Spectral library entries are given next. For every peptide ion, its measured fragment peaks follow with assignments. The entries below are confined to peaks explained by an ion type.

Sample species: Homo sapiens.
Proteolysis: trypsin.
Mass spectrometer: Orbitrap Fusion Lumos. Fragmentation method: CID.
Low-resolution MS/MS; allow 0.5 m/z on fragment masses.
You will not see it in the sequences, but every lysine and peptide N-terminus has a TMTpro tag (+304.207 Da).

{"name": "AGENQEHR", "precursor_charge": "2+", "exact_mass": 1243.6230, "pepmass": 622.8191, "peaks": [[1071.45,62,"b7 13C"],[1070.47,364,"b7"],[933.26,777,"b6"],[869.24,143,"y7"],[683.19,187,"y5"],[613.62,999,"precursor-H2O 2+"],[562.11,166,"b3"],[544.11,296,"b3-H2O"],[433.06,70,"b2"],[423.08,93,"y3-H2O"],[376.15,180,"b1"],[312.05,347,"y2"]]}
Match probability: 95%

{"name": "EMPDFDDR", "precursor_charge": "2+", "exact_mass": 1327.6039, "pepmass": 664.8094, "peaks": [[1154.34,342,"b7"],[1039.35,999,"b6"],[895.22,144,"y7"],[777.21,727,"b4"],[764.29,88,"y6"],[655.64,566,"precursor-H2O 2+"],[565.17,160,"b2"],[552.02,510,"y4"],[434.08,337,"b1"],[290.02,546,"y2"]]}
Match probability: 95%

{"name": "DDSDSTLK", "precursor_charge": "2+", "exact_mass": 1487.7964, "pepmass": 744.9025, "peaks": [[1069.40,299,"y7"],[1038.20,327,"b7"],[1020.28,123,"b7-H2O"],[954.36,555,"y6"],[925.17,127,"b6"],[907.14,85,"b6-H2O"],[824.31,117,"b5"],[753.41,95,"y4 13C"],[752.34,775,"y4"],[737.18,780,"b4"],[735.88,999,"precursor-H2O 2+"],[666.60,81,"y3 13C"],[665.40,156,"y3"],[622.21,106,"b3"],[564.27,233,"y2"],[536.02,66,"b2 13C"],[535.09,630,"b2"],[451.13,578,"y1"],[420.06,307,"b1"]]}
Match probability: 99%

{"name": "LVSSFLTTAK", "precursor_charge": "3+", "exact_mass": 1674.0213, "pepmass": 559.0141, "peaks": [[951.44,23,"b6"],[838.30,19,"b5"],[724.23,47,"y4"],[624.09,20,"y3 13C"],[623.23,76,"y3"],[613.03,395,"b9 2+"],[603.90,999,"b9-H2O 2+"],[568.41,531,"b8-H2O 2+"],[553.04,311,"precursor-H2O 3+"],[526.81,201,"b7 2+"],[523.13,98,"y2 13C"],[522.23,255,"y2"],[476.01,98,"b6 2+"],[452.15,133,"y1 13C"],[451.17,508,"y1"]]}
Match probability: 99%